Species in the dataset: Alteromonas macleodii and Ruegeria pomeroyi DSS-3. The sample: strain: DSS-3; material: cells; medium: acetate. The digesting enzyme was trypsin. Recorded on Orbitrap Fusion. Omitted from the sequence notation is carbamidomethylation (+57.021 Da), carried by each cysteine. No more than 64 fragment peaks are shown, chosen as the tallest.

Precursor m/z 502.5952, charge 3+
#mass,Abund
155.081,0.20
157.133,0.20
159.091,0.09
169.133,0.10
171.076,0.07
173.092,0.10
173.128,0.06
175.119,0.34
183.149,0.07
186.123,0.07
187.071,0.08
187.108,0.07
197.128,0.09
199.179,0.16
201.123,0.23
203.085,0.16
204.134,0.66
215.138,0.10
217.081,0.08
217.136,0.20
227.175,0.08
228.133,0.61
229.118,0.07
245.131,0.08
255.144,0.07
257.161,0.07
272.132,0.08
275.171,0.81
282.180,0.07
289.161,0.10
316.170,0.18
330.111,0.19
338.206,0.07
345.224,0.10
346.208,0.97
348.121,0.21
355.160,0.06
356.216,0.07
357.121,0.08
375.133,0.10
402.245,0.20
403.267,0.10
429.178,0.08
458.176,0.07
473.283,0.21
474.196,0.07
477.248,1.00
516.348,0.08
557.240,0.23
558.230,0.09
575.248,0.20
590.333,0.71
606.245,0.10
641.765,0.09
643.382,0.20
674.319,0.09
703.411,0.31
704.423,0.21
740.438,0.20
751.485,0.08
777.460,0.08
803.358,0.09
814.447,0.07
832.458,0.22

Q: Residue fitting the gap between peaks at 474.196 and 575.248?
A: Measured gap 101.052 versus residue mass 101.048: a match to threonine (T).

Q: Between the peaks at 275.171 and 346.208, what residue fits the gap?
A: The difference is 71.037, which corresponds to alanine (A), residue mass 71.037.

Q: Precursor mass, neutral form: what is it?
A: Result 1504.764 Da; calc: (m/z − 1.00728) × 3.

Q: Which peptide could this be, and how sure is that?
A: VQMDTVELLMAAGK (prob. 0.99)

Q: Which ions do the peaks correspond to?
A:
* 204.134 = y2
* 275.171 = y3
* 346.208 = y4
* 477.248 = y5
* 590.333 = y6
* 703.411 = y7
* 832.458 = y8
* 228.133 = b2
* 474.196 = b4
* 575.248 = b5
* 674.319 = b6
* 803.358 = b7
* 186.123 = y2-H2O
* 187.108 = y2-NH3
* 257.161 = y3-H2O
* 814.447 = y8-H2O
* 557.240 = b5-H2O
* 173.128 = int TV-CO
* 199.179 = int LL-CO
* 201.123 = int TV
* 203.085 = int MA
* 217.081 = int DT
* 217.136 = int LM-CO
* 227.175 = int LL
* 229.118 = int VE
* 245.131 = int LM
* 316.170 = int LMA
* 330.111 = int MDT-H2O
* 338.206 = int ELL-H2O
* 348.121 = int MDT
* 356.216 = int ELL
* 375.133 = int QMD

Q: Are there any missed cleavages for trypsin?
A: The peptide contains none.

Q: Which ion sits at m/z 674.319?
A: Ion: b6. m/z: 674.319. Corresponds to the first 6 residues (VQMDTV), charge 1+.